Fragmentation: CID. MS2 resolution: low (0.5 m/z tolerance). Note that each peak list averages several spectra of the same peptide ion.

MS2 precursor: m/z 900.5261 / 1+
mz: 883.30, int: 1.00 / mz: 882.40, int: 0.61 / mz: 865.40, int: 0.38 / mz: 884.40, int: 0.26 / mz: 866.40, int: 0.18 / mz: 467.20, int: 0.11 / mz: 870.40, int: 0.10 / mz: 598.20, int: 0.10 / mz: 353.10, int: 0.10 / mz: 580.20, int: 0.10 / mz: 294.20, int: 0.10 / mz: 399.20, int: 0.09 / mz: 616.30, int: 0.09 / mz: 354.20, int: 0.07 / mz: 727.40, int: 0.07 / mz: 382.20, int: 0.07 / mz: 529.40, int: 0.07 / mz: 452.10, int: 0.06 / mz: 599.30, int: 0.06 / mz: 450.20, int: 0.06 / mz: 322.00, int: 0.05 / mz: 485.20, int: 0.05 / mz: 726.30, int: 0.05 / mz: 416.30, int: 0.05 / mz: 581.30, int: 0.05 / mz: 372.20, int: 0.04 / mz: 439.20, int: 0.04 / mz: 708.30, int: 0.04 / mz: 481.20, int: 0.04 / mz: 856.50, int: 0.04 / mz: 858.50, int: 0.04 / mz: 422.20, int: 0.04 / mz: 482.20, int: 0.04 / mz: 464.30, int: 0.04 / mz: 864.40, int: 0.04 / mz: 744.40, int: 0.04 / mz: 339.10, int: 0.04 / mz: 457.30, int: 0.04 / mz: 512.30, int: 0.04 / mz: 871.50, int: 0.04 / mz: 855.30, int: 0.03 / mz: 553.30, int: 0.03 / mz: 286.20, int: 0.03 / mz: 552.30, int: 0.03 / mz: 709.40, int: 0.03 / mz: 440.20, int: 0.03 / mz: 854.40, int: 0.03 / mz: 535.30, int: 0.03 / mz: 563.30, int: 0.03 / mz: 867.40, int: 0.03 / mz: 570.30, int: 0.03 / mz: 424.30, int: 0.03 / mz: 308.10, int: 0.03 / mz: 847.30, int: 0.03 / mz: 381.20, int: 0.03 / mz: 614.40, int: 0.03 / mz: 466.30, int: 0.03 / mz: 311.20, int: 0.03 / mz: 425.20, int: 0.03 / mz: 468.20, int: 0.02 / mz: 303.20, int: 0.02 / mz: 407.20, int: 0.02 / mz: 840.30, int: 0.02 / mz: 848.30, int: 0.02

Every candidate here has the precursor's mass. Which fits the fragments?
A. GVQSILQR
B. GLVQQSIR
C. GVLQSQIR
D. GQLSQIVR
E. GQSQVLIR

Answer A: GVQSILQR. Matches (b and y ions) = 9 for A, 1 for B, 4 for C, 1 for D and 1 for E.

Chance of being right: 99%
Peaks accounted for: y3-NH3+ at 399.20 | b5-H2O+ at 467.20 | b5-H2O+ isotope at 468.20 | b6-H2O+ at 580.20 | b6-H2O+ isotope at 581.30 | b6+ at 598.20 | y5+ at 616.30 | p-H2O+ at 882.40 | p-NH3+ at 883.30